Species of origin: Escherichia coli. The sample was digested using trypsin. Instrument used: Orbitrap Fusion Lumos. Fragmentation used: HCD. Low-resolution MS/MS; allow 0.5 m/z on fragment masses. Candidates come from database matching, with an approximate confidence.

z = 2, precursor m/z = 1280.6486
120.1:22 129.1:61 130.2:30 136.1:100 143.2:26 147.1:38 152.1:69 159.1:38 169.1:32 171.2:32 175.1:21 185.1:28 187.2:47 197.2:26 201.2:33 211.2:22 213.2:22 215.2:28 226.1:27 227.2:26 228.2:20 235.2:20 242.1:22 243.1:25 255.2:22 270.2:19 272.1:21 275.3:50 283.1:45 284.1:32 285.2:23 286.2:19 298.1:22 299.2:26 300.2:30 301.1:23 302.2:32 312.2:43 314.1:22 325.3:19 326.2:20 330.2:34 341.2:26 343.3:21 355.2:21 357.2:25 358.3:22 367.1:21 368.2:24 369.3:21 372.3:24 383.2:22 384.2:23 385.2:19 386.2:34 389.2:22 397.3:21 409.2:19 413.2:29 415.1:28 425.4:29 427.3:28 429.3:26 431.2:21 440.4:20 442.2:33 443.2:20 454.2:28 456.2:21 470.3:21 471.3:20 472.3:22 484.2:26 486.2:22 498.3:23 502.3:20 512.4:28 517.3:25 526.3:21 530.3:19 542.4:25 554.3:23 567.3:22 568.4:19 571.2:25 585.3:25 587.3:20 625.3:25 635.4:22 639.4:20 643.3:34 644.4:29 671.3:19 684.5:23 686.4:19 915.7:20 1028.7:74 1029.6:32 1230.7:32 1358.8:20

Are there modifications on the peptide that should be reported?
Reportable modification: yes; oxidation on M10.

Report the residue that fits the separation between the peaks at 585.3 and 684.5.
That is a gap of 99.2, so it matches valine (V) (residue mass 99.1).

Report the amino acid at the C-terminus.
Lysine, i.e. K.

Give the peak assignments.
147.1 = y1 +K, 275.3 = y3 +GA, 517.3 = y5 +LE, 915.7 = y8 +RLE, 1028.7 = y9 +L, 1230.7 = y11 +SD, 1358.8 = y12 +Q, 171.2 = b2 +LG, 341.2 = b4 +IG, 470.3 = b5 +E, 585.3 = b6 +D, 684.5 = b7 +V, 129.1 = y1-H2O, 201.2 = y2-NH3, 567.3 = b6-H2O, 143.2 = a2, 1029.6 = y9 isotope

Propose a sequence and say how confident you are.
LGIGEDVEEM(ox)LQSDLRLELEGAK (0.99)

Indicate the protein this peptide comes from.
Bacterioferritin (Z4695, A0A9Q6Z9Z5), residues 77 to 99.

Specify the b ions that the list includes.
b2, b4, b5, b6 and b7.

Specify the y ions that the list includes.
y1, y3, y5, y8, y9, y11 and y12.

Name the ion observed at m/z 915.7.
At m/z 915.7: y8, corresponding to the last 8 residues (RLELEGAK), charge 1+.